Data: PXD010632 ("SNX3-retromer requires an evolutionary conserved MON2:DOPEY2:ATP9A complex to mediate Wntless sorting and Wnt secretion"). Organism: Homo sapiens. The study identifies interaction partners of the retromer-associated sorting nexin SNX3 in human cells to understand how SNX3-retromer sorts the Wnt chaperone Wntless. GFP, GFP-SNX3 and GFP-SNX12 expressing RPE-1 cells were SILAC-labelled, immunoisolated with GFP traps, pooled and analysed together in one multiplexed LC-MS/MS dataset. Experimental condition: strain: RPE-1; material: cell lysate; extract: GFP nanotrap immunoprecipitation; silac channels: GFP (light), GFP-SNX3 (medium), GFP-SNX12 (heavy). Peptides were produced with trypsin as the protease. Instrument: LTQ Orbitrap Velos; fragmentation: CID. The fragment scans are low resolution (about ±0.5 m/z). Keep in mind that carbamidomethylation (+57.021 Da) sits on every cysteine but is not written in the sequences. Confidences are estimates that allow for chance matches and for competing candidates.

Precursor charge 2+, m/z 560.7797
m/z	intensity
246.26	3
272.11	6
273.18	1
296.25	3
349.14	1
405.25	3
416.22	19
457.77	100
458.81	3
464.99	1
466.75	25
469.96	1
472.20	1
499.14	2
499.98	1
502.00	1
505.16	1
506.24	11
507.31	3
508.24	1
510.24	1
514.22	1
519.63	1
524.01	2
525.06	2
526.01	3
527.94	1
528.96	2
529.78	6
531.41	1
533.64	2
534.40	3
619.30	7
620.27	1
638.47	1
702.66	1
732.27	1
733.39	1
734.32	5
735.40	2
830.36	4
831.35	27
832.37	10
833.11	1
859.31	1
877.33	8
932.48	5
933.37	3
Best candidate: STTPDITGYR(+10.01)
Posterior probability: 99%
Next best: none
Elemental formula: C41[13C]6H75N9[15N]4O18 | Monoisotopic mass: 1119.5436 Da | Explained intensity: 77% | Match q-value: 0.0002 | Neutral mass: 1119.545 Da | Order not fixed by the main ion series: S1-T2, G8-R10
Peak annotations: 405.25 y3 +GYR(+10.01); 506.24 y4 +T; 619.30 y5 +I; 734.32 y6 +D; 831.35 y7 +P; 416.22 y7^2+; 932.48 y8 +T; 466.75 y8^2+; 457.77 y8-H2O^2+; 272.11 b3-H2O; 507.31 y4 isotope; 620.27 y5 isotope; 735.40 y6 isotope; 832.37 y7 isotope; 933.37 y8 isotope